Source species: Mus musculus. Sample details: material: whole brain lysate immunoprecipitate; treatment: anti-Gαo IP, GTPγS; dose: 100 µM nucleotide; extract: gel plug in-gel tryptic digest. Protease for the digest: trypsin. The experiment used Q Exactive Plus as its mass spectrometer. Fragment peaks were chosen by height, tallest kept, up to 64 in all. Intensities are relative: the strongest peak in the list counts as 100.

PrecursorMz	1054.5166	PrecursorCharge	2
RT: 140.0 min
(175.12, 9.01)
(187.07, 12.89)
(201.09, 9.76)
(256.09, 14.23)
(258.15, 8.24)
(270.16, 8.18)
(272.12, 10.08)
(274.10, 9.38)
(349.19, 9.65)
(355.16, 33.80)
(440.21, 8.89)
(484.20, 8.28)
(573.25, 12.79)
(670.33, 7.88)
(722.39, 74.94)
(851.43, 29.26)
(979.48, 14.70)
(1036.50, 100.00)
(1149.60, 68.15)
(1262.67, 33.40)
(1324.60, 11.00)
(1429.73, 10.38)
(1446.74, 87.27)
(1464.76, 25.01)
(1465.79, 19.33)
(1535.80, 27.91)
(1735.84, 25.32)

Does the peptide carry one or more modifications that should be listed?
Yes, modified as follows: oxidation on W8.

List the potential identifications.
DASVAEAW(+15.99)LLGQEPYLSSR
Confidence: 0.90

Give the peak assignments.
1036.50 -> y9; 1446.74 -> y12-H2O; 722.39 -> y6; 1149.60 -> y10; 355.16 -> b4-H2O; 1262.67 -> y11; 851.43 -> y7; 1535.80 -> y13; 1735.84 -> y15; 1464.76 -> y12; 979.48 -> y8; 256.09 -> b3-H2O; 187.07 -> b2; 573.25 -> b6; 201.09 -> internal AE; 349.19 -> y3; 274.10 -> b3; 175.12 -> y1; 258.15 -> internal ASV